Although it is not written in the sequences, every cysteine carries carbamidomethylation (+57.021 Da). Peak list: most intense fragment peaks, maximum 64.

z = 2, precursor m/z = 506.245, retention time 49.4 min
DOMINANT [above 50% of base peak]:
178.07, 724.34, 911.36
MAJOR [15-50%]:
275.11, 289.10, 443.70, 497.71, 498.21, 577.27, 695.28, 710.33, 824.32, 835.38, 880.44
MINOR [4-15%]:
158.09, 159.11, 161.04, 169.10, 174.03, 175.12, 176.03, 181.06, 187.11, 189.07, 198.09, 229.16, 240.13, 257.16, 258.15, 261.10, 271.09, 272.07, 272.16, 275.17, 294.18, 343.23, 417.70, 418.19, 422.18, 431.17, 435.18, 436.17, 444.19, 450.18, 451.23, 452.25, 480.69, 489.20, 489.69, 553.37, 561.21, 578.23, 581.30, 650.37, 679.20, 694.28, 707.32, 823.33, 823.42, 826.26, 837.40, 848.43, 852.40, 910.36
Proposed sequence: MGIEESFAK
Estimated confidence: 90%
PTMs: none
Molecular formula: C44H70N10O15S
Calculated mass: 1010.4743 Da
Backbone bonds with an ion: 5 of 8
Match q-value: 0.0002
Precursor neutral mass: 1010.475 Da
Residues whose order the peaks leave open: S6-K9
Labelled peaks: 452.25 [y4], 581.30 [y5], 710.33 [y6], 823.42 [y7], 880.44 [y8], 189.07 [b2]

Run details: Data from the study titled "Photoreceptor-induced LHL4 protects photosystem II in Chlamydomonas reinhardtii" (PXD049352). Sample from Chlamydomonas reinhardtii. Cleavage enzyme: trypsin. Analysis was carried out on Orbitrap Exploris 480.